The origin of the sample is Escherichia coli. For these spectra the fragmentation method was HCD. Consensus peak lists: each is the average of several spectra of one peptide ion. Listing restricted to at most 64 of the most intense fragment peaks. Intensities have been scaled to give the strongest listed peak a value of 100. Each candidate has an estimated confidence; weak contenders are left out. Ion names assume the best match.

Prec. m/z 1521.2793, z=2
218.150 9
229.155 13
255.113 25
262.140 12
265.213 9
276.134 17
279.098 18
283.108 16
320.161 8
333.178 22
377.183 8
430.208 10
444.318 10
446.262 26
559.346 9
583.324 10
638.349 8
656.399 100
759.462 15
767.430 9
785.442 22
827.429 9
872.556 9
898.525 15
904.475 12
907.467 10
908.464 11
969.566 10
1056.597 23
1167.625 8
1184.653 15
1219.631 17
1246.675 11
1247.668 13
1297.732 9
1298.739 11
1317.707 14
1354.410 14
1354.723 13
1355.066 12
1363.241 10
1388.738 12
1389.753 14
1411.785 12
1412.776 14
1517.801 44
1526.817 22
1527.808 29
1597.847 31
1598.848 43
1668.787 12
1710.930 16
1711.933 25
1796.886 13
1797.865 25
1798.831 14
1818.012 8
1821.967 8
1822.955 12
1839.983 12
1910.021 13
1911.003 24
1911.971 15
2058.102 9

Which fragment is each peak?
| m/z | ion |
|---|---|
| 262.140 | y2 +DK |
| 333.178 | y3 +A |
| 446.262 | y4 +L |
| 559.346 | y5 +I |
| 656.399 | y6 +P |
| 785.442 | y7 +E |
| 898.525 | y8 +L |
| 969.566 | y9 +A |
| 1056.597 | y10 +S |
| 1184.653 | y11 +Q |
| 1297.732 | y12 +L |
| 1411.785 | y13 +N |
| 1526.817 | y14 +D |
| 1597.847 | y15 +A |
| 1710.930 | y16 +L |
| 1910.021 | y18 +AQ |
| 767.430 | y7-H2O |
| 1167.625 | y11-NH3 |
| 1821.967 | y17-NH3 |
| 320.161 | int TAF |
| 377.183 | int FQT |
| 1298.739 | y12+i |
| 1412.776 | y13+i |
| 1527.808 | y14+i |
| 1598.848 | y15+i |
| 1711.933 | y16+i |
| 1822.955 | y17-NH3+i |
| 1911.003 | y18+i |

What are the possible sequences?
* M(+15.99)HPRFQTAFAQLADNLQSALEPILADK (almost certain)